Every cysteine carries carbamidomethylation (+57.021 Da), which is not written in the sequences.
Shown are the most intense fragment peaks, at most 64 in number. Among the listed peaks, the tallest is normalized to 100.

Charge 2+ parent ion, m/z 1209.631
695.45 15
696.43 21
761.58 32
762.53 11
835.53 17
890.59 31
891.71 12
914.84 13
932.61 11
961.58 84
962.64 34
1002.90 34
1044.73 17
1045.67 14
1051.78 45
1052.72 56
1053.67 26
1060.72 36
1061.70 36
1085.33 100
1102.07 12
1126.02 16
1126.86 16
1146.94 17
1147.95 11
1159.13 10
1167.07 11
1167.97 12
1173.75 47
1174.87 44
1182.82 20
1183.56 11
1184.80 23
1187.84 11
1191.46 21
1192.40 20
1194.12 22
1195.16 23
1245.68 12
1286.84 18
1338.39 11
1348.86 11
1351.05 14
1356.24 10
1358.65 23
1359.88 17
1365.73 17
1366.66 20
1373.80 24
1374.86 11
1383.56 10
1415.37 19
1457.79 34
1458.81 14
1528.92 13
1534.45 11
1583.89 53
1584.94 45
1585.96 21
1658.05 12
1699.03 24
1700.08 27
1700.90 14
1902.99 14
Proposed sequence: TDVVTGFDPLSLLVAETEQQQK
Posterior probability: 90%
Other candidates: n/a
Mods: none; Formula: C106H172N26O38; Matched intensity: 49%; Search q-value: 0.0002; Source protein: DENN domain containing 4A (Dennd4a, E9Q8V6); Measured neutral mass: 2417.247 Da
Peaks accounted for: y6 at 761.58, y7 at 890.59, y8 at 961.58, y9 at 1060.72, y10 at 1173.75, y11 at 1286.84, y12 at 1373.80, y14 at 1583.89, y15 at 1699.03, y17 at 1902.99, y18 2+ at 1002.90, y21 2+ at 1159.13, b8 at 835.53, b9 at 932.61, b12 at 1245.68, b13 at 1358.65, b14 at 1457.79, b15 at 1528.92, b16 at 1658.05, y6 isotope at 762.53, y7 isotope at 891.71, y8 isotope at 962.64, y10 isotope at 1174.87, y12 isotope at 1374.86, b14 isotope at 1458.81, y14 isotope at 1584.94, y15 isotope at 1700.08

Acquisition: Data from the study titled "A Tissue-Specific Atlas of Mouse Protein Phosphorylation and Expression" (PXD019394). This sample is of Mus musculus origin. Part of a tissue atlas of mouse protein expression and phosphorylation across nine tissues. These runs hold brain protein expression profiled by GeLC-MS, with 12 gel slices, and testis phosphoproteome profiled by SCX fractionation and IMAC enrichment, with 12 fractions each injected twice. Sample conditions: run type: fraction series; material: brain; extract: whole proteome, in-gel tryptic digest; fraction: 3. Proteins were cut into peptides with trypsin. Fragmentation was carried out by CID, with LTQ Orbitrap as the instrument. The fragment scans are low resolution (about ±0.5 m/z).